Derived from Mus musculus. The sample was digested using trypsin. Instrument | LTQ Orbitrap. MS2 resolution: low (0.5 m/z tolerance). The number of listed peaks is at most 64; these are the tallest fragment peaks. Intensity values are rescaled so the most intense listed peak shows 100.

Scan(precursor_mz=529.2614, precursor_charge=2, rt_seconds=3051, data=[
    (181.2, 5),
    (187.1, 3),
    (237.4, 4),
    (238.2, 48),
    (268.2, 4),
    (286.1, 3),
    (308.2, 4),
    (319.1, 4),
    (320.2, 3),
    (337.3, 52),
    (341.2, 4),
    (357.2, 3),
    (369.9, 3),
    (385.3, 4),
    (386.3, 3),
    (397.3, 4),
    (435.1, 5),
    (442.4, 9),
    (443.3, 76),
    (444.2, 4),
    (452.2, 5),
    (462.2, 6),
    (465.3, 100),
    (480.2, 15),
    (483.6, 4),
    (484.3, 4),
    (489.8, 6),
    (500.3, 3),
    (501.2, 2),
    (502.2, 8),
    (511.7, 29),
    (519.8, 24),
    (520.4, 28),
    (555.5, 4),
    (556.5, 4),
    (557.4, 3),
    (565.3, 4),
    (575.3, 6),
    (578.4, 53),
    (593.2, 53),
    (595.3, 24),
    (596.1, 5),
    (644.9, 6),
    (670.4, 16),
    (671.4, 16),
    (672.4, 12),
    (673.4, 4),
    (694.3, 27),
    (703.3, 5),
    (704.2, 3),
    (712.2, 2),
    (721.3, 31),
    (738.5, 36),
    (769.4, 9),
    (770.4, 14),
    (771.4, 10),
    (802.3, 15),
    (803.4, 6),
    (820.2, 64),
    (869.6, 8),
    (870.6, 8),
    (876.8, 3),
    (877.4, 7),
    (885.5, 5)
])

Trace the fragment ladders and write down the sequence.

From precursor m/z 529.2614 and charge 2+, the neutral mass comes to 1056.508 Da.

y series, C-terminal residue first, counted from water plus a proton (19.018):
y? 181.2: +162.2 = a gap, not read here
y? 238.2: +57.0 = G
y? 337.3: +99.1 = V
y? 465.3: +128.0 = K/Q
y? 578.4: +113.1 = L/I
y? 738.5: +160.1 = C(+57.02)
y? 885.5: +147.0 = F
Spacing between the final y ion and MH+: 172.0 = maybe A + T, or D + G; order not shown

b ions: N-terminus first, starting mass one proton (1.007):
b? 480.2: +479.2 = a gap, not read here
b? 593.2: +113.0 = L/I
b? 721.3: +128.1 = K/Q
b? 877.4: +156.1 = maybe R, or G + V; order not shown
Last b ion to whole peptide (MH+, less water): 162.1 = a gap, not read here

What the steps support is [gap 172.0]FC[Carbamidomethyl]L(K/Q)VG[gap 162.2]; they leave the rest open. Mass does not tell L from I, so L stands for either.

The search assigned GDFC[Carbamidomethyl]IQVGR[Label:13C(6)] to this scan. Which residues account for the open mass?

GD weighs 172.048, for the gap of 172.0.
R[Label:13C(6)] weighs 162.121, for the gap of 162.2.
Peptide mass: 1056.512 Da (calculated).

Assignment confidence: 0.99
Fragment matches: y1 181.2, y2 238.2, y3 337.3, y4 465.3, y5 578.4, y6 738.5, y7 885.5, y7²⁺ 443.3, b4 480.2, b5 593.2, b6 721.3, b8 877.4, b4-H2O 462.2, b5-H2O 575.3, b6-H2O 703.3, b7-H2O 802.3, a4 452.2, a5 565.3, p-H2O²⁺ 520.4, b6-H2O+i 704.2